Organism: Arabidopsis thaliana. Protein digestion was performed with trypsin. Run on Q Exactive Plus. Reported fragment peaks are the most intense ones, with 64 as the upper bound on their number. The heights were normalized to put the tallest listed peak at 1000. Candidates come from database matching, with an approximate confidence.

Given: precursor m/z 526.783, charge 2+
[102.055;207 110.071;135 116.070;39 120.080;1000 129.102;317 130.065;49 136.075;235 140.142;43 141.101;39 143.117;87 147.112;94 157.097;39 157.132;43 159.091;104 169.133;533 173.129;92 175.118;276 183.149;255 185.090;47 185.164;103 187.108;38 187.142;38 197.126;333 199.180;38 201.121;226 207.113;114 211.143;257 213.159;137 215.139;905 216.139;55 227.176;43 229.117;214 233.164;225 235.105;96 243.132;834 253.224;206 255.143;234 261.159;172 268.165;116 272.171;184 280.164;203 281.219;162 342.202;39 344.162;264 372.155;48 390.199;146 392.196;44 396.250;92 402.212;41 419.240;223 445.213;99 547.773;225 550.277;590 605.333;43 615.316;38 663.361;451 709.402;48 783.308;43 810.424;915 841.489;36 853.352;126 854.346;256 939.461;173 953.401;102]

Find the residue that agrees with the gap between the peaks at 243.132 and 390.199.
The step is 147.067; phenylalanine (F) has residue mass 147.068 and matches it.

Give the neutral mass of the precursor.
In daltons, 1051.551, from (m/z − 1.00728) × 2.

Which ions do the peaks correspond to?
y1 +R (175.118), y2 +P (272.171), y3 +F (419.240), y4 +M (550.277), y5 +L (663.361), y6 +F (810.424), y7 +E (939.461), b2 +LE (243.132), b3 +F (390.199), y2-17 (255.143), y3-17 (402.212), a2 (215.139), internal-FL-28 (233.164), internal-FL (261.159), internal-FLM (392.196), imm. E (102.055), imm. F (120.080)

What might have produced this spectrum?
LEFLMFPR [very high, 98%]

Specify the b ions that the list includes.
b2 and b3.

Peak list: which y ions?
y1, y2, y3, y4, y5, y6 and y7.